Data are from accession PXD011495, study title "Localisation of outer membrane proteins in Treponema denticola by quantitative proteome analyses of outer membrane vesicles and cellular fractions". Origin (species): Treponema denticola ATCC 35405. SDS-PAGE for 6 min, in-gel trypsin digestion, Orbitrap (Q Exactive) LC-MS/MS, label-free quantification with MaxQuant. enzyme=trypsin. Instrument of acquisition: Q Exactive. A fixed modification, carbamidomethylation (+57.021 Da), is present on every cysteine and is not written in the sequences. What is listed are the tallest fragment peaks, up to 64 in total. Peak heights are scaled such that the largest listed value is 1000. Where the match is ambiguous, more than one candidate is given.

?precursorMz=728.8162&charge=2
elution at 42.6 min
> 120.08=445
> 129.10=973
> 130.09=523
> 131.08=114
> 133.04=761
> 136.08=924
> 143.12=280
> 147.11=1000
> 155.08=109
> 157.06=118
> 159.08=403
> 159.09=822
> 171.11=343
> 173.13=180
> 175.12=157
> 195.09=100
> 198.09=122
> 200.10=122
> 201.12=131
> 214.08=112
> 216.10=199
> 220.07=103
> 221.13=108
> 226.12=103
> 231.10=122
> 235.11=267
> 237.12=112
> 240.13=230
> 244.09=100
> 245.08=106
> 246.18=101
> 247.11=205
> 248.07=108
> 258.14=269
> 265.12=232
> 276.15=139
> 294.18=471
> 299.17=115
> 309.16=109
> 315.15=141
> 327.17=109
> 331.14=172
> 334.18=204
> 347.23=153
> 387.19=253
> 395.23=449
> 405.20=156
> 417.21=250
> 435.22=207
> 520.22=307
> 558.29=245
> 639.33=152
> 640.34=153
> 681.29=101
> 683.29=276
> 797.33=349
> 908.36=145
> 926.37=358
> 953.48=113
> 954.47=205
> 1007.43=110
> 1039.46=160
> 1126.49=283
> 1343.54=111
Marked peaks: 147.11 y1 +K, 405.20 y3 +EE, 520.22 y4 +D, 683.29 y5 +Y, 797.33 y6 +N, 926.37 y7 +E, 1039.46 y8 +L, 1126.49 y9 +S, 1343.54 y11 +GC, 171.11 b2 +LG, 331.14 b3 +C, 129.10 y1-H2O, 130.09 y1-NH3, 258.14 y2-H2O, 387.19 y3-H2O, 908.36 y7-H2O, 143.12 a2, 133.04 C(cam) immonium, 136.08 Y immonium
Possible identities:
#1 LGCSLENYDEEK - high
Mods: only the fixed ones
Calculated monoisotopic mass: 1455.6188 Da
Matched intensity: 47%
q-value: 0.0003
Protein: Fe-hydrogenase large subunit family protein (TDE_1277, Q73N78)
Location: 66-77
Organism: Treponema denticola
Precursor neutral mass: 1455.618 Da
Order not shown by the fragments: none
Likely interfering peptide: TGGSAQWQYETVK, 2+, precursor 727.85. Ions: 159.08 b2, 216.10 b3, 246.18 y2, 347.23 y3, 639.33 y5, 953.48 y7